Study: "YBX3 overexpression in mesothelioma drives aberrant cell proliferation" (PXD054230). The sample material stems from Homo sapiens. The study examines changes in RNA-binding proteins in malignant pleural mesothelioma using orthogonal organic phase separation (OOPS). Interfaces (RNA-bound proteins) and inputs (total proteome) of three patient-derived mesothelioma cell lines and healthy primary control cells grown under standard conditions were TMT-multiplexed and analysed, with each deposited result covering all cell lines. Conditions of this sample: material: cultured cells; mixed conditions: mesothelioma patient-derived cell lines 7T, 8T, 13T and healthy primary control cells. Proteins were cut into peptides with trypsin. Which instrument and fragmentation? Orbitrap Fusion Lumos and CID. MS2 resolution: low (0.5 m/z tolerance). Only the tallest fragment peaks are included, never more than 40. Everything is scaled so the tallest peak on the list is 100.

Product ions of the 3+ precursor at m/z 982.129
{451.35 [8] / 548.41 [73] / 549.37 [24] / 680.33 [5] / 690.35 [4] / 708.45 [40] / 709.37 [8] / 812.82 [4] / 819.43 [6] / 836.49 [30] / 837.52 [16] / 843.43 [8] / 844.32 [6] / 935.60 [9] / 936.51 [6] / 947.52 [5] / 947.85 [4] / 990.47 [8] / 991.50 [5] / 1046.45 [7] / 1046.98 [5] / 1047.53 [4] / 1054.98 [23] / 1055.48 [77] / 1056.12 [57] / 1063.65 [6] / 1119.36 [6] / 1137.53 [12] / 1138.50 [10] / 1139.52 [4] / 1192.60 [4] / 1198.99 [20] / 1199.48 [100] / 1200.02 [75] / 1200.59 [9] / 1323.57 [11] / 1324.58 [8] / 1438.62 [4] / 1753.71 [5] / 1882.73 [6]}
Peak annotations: 451.35 (y1 +K(+304.21)) | 548.41 (y2 +P) | 708.45 (y3 +C(+57.02)) | 836.49 (y4 +Q) | 935.60 (y5 +V) | 1063.65 (y6 +Q) | 1192.60 (y7 +E) | 680.33 (b3 +(+304.21)-DME) | 843.43 (b4 +Y) | 990.47 (b5 +F) | 1137.53 (b6 +F) | 1323.57 (b8 +GE) | 1054.98 (b14++) | 1199.48 (b16++ +QC(+57.02)) | 690.35 (y3-H2O) | 819.43 (y4-NH3) | 549.37 (y2 isotope) | 709.37 (y3 isotope) | 837.52 (y4 isotope) | 936.51 (y5 isotope) | 991.50 (b5 isotope) | 1138.50 (b6 isotope) | 1324.58 (b8 isotope)
Likeliest peptide: (+304.21)-DMEYFFGENWEEQVQC(+57.02)PK(+304.21)
Probability correct: 99%
PTMs: a TMTpro tag on the N-terminus, carbamidomethylation on C16 and a TMTpro tag on K18
Matched intensity: 59%
Backbone bonds with an ion: 12 of 17
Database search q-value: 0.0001
Protein match: Heme oxygenase 2 (HMOX2, P30519)
Position in protein: 112-129
Organism: Homo sapiens
Observed mass: 2943.365 Da
Stretches of unproven order: D1-E3, G7-E8, N9-E11